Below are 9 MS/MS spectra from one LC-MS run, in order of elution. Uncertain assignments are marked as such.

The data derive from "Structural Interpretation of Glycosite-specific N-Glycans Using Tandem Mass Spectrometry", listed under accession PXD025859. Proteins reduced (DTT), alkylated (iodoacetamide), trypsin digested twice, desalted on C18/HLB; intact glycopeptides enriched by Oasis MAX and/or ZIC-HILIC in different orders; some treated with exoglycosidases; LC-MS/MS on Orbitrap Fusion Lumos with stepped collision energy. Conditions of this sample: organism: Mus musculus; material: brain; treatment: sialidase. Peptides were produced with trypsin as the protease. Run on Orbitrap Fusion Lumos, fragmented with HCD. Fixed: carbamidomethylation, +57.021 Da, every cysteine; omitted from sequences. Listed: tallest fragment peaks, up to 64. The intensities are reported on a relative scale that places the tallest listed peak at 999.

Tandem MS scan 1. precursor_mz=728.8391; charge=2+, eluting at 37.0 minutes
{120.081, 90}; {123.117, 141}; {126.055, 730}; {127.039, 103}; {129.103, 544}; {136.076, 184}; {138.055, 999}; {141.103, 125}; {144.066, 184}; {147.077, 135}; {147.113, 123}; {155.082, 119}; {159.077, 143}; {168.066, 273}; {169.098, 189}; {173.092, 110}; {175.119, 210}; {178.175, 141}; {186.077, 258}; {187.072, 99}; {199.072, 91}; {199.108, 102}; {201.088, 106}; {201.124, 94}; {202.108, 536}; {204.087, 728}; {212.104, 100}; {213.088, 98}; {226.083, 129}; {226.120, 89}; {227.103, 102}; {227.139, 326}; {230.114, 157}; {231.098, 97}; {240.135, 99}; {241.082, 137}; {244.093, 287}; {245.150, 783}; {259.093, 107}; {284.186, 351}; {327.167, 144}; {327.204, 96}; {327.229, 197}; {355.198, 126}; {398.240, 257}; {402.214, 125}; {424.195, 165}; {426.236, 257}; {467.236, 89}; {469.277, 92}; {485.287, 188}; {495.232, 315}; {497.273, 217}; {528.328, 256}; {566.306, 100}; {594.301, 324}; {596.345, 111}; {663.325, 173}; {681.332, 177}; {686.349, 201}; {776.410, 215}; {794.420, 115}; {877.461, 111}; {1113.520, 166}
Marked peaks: {"147.077": "y2", "159.077": "b2", "230.114": "b3", "424.195": "b5", "495.232": "b6", "594.301": "b7", "681.332": "b8", "794.420": "b9", "212.104": "b3-H2O", "663.325": "b8-H2O", "776.410": "b9-H2O", "877.461": "b10-H2O", "467.236": "a6", "566.306": "a7"}
Plausible peptides: {"ASAGHAVSITQDDGGA": "high, 99%"}

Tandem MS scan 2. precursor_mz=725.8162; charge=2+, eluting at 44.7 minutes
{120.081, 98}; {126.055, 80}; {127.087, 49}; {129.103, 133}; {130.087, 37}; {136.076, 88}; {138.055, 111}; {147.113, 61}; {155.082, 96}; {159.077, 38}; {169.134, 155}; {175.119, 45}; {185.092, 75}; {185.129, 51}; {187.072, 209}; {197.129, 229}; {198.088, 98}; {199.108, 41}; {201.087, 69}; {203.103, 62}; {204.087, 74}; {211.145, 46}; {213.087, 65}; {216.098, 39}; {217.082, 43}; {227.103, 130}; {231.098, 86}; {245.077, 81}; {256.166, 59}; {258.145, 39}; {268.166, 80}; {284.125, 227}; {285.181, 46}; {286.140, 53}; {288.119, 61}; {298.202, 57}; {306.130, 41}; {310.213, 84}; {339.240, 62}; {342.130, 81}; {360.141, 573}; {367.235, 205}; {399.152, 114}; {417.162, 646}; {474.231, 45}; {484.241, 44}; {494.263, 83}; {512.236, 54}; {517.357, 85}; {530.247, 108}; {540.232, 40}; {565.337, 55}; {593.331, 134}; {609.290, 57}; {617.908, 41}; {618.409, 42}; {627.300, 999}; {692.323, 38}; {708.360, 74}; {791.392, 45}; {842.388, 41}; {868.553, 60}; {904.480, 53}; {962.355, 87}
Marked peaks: {"306.130": "y3", "216.098": "b3", "187.072": "y2-H2O", "288.119": "y3-H2O", "198.088": "b3-H2O"}
Plausible peptides: {"GSAESPDEGITTTEG": "low, 50%"}

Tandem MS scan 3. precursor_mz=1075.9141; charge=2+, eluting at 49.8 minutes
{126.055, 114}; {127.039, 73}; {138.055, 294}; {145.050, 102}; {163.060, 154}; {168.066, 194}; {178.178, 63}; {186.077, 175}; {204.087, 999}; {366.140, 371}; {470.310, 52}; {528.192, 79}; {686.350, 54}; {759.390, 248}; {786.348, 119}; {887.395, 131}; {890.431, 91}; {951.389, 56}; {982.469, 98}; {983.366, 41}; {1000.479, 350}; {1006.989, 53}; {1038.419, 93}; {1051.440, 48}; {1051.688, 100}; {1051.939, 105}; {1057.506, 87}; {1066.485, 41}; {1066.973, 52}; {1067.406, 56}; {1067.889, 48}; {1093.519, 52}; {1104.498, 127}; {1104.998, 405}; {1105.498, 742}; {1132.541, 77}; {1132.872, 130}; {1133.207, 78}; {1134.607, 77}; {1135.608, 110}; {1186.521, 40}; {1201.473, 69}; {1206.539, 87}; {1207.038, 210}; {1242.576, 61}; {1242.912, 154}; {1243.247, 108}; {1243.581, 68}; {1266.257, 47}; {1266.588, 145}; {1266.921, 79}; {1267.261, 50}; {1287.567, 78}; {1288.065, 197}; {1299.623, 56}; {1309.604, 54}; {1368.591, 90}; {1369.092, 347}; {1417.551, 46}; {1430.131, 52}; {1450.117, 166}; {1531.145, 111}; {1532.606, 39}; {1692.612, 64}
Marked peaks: {"951.389": "y8", "1038.419": "y9", "1201.473": "y10", "1417.551": "y12", "1532.606": "y13", "1692.612": "y14", "983.366": "y16(2+)", "1067.406": "p-NH3(2+)"}
Plausible peptides: {"GQCICDSEYSGDDCSELR": "medium, 80%"}

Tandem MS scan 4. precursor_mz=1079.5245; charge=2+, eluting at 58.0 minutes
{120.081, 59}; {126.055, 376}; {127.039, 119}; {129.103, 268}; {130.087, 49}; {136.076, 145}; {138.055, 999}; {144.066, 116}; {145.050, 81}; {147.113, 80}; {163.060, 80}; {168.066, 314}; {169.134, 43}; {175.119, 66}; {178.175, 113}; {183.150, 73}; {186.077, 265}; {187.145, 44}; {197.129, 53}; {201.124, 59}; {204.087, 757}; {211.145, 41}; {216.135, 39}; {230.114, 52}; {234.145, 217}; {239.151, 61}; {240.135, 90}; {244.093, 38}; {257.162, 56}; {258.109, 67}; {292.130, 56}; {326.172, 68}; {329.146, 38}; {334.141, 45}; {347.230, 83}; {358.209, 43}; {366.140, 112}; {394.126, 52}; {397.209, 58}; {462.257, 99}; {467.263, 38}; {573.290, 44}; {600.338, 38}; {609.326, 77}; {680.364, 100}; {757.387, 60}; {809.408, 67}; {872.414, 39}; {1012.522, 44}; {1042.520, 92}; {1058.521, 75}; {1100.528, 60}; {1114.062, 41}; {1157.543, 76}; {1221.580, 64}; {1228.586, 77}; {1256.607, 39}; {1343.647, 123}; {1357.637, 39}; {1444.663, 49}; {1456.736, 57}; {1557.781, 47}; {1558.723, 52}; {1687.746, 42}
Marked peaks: {"147.113": "y1", "234.145": "y2", "347.230": "y3", "462.257": "y4", "609.326": "y5", "680.364": "y6", "809.408": "y7", "1100.528": "y9", "1228.586": "y11", "1357.637": "y12", "1444.663": "y13", "1687.746": "y15", "257.162": "b2", "358.209": "b3", "600.338": "b5", "1058.521": "b10", "1221.580": "b11", "129.103": "y1-H2O", "130.087": "y1-NH3", "216.135": "y2-H2O", "239.151": "b2-H2O", "240.135": "b2-NH3", "258.109": "int(Q(+0.98)GA)", "292.130": "int(GAY)", "329.146": "int(QEA)", "334.141": "int(AFD)", "120.081": "F immonium", "136.076": "Y immonium"}
Plausible peptides: {"KQTIENSQ(+0.98)GAYQEAFDISK": "high, 98%"}

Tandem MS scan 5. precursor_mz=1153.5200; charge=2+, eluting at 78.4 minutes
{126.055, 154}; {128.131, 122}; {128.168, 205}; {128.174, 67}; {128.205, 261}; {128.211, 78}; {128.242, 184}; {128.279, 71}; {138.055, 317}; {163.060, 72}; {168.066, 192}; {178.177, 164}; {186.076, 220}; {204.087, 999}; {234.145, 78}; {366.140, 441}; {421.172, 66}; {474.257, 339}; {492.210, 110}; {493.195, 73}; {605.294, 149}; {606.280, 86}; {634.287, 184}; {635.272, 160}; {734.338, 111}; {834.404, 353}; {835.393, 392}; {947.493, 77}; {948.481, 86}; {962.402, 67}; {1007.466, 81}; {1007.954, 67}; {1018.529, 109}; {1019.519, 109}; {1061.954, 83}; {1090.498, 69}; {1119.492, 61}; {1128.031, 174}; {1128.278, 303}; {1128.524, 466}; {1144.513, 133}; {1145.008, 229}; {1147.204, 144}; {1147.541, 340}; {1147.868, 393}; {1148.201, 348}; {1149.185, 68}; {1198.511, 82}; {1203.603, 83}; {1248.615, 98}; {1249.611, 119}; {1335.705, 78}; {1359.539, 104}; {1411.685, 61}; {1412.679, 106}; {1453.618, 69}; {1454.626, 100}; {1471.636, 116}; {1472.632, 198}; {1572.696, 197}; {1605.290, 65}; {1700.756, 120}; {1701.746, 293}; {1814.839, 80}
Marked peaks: none made
Plausible peptides: unknown

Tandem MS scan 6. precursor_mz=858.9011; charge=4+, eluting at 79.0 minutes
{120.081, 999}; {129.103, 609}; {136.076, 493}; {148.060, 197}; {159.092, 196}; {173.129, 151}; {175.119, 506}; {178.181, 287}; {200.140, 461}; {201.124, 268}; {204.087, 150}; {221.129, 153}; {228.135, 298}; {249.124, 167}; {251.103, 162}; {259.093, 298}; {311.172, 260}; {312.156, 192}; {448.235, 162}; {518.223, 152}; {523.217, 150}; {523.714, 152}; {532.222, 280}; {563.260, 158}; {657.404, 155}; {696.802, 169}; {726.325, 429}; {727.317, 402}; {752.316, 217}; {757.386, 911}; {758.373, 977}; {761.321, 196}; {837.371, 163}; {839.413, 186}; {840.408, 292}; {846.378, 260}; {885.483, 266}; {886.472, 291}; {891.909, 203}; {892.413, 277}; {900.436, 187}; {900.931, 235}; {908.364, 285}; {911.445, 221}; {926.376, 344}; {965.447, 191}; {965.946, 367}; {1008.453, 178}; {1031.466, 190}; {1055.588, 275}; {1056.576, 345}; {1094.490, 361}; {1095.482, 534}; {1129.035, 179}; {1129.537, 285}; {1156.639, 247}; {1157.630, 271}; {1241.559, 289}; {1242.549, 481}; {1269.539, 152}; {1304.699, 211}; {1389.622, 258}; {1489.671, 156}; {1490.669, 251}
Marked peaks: {"175.119": "y1", "757.386": "y6", "885.483": "y7", "1055.588": "y9", "1156.639": "y10", "1129.035": "y19(2+)", "926.376": "b8", "532.222": "b9(2+)", "696.802": "b12(2+)", "761.321": "b13(2+)", "846.378": "b15(2+)", "908.364": "b8-H2O", "523.217": "b9-H2O(2+)", "523.714": "b9-NH3(2+)", "752.316": "b13-H2O(2+)", "837.371": "b15-H2O(2+)", "120.081": "F immonium", "159.092": "W immonium", "1129.537": "y19(2+) isotope"}
Plausible peptides: {"EGSSHNWQHITDQ(+0.98)IGMFCFTGLKPEQVER": "medium, 80%"}

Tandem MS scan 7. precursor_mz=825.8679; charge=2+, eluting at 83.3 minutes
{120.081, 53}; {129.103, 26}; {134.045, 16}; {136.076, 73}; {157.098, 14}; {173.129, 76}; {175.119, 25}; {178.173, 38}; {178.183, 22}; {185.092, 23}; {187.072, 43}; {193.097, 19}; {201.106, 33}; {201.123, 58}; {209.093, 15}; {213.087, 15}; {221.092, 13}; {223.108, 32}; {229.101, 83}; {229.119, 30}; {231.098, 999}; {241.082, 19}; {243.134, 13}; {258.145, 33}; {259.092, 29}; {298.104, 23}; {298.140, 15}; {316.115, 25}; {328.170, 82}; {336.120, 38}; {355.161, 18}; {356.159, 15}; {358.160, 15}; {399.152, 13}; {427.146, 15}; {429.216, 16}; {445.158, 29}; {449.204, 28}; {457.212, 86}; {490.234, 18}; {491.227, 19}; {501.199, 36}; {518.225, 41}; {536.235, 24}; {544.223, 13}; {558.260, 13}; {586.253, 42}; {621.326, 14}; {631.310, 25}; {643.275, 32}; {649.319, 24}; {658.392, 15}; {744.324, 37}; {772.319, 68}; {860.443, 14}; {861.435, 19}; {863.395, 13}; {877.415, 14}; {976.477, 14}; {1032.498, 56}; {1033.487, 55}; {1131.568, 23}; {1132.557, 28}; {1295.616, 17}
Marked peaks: {"134.045": "y1", "231.098": "y2", "201.123": "b2", "258.145": "b3", "536.235": "b5", "649.319": "b6", "877.415": "b8", "976.477": "b9", "213.087": "y2-H2O", "399.152": "y4-H2O", "518.225": "b5-H2O", "631.310": "b6-H2O", "173.129": "a2", "621.326": "a6", "187.072": "int(EG)", "193.097": "int(GY-CO)", "201.106": "int(PM-CO)", "221.092": "int(GY)", "229.101": "int(PM)", "229.119": "int(DL)", "241.082": "int(EE-H2O)", "259.092": "int(EE)", "298.104": "int(EEG-H2O)", "316.115": "int(EEG)", "328.170": "int(PMV)", "336.120": "int(GYD)", "358.160": "int(VEE)", "445.158": "int(EEGE)", "449.204": "int(LGYD)", "457.212": "int(DLPM)", "586.253": "int(PMVEE)", "643.275": "int(PMVEEG)", "136.076": "Y immonium"}
Plausible peptides: {"SLGYDLPMVEEGEPD": "high, 99%"}

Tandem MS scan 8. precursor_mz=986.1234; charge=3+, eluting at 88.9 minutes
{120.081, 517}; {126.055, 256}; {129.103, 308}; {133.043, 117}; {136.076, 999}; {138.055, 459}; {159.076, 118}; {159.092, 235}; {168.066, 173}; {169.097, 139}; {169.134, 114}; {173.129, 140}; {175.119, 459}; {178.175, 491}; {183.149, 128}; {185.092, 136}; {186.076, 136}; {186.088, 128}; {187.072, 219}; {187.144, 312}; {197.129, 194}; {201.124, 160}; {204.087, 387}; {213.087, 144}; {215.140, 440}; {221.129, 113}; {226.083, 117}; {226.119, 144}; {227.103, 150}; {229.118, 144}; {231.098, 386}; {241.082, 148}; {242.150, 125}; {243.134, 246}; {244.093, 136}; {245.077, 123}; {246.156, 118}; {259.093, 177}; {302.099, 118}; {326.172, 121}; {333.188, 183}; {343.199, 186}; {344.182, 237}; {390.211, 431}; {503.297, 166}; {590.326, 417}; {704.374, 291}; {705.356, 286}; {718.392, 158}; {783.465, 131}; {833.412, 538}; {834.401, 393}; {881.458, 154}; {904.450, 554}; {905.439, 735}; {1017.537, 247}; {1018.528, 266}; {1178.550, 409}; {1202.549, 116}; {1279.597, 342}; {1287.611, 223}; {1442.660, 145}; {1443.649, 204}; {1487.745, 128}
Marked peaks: {"175.119": "y1", "246.156": "y2", "333.188": "y3", "390.211": "y4", "503.297": "y5", "590.326": "y6", "705.356": "y7", "834.401": "y8", "905.439": "y9", "1018.528": "y10", "1178.550": "y11", "1279.597": "y12", "1442.660": "y13", "215.140": "b2", "344.182": "b3", "783.465": "b7", "197.129": "b2-H2O", "326.172": "b3-H2O", "187.144": "a2", "159.076": "int(SA)", "173.129": "int(SL-CO)", "187.072": "int(GE)", "201.124": "int(SL)", "231.098": "int(EE-CO)", "241.082": "int(EE-H2O)", "243.134": "int(LQ(+0.98))", "245.077": "int(ED)", "259.093": "int(EE)", "302.099": "int(DGE)", "133.043": "C(cam) immonium", "136.076": "Y immonium"}
Plausible peptides: {"TLQ(+0.98)LLNVGEEDDGEYTCLAEN(+0.98)SLGSAR": "fairly high, 85%", "TLQLLN(+0.98)VGEEDDGEYTCLAEN(+0.98)SLGSAR": "very low, 10%"}
The site of the modification is ambiguous.

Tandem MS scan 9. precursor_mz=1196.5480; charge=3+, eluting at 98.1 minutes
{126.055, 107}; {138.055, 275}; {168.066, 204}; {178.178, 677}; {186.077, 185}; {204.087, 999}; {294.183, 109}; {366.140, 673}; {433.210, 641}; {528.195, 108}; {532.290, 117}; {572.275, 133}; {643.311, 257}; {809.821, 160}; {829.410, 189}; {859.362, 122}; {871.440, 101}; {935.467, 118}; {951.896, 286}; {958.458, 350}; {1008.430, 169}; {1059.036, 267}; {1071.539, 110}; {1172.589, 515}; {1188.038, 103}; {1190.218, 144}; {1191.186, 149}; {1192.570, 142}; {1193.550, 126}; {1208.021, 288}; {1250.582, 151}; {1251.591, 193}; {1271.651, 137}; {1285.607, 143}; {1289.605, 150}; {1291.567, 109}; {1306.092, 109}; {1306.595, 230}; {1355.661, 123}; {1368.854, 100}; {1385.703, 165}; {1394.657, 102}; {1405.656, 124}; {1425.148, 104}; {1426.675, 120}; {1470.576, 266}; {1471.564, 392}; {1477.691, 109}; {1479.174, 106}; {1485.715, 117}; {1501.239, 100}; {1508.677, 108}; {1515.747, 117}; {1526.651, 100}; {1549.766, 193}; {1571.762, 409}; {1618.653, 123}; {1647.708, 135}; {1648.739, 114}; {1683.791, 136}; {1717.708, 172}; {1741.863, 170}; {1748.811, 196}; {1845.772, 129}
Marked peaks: {"294.183": "y2", "572.275": "y4", "643.311": "y5", "829.410": "y7", "958.458": "y8", "1071.539": "y9", "1172.589": "y10", "1271.651": "y11", "1385.703": "y12", "1571.762": "y14", "1741.863": "y16", "871.440": "y16(2+)", "935.467": "y17(2+)", "1471.564": "b13", "1618.653": "b14", "809.821": "b14(2+)", "1717.708": "b15", "859.362": "b15(2+)", "1845.772": "b16", "951.896": "b17(2+)", "1008.430": "b18(2+)", "1208.021": "b22(2+)", "1306.092": "b24-H2O(2+)", "1306.595": "b24-NH3(2+)", "1190.218": "p-H2O(3+)"}
Plausible peptides: {"HDSEQ(+0.98)DNSDNNTIFVQGLGENVTIESVADYFK picked at isotope +1": "fairly high, 90%"}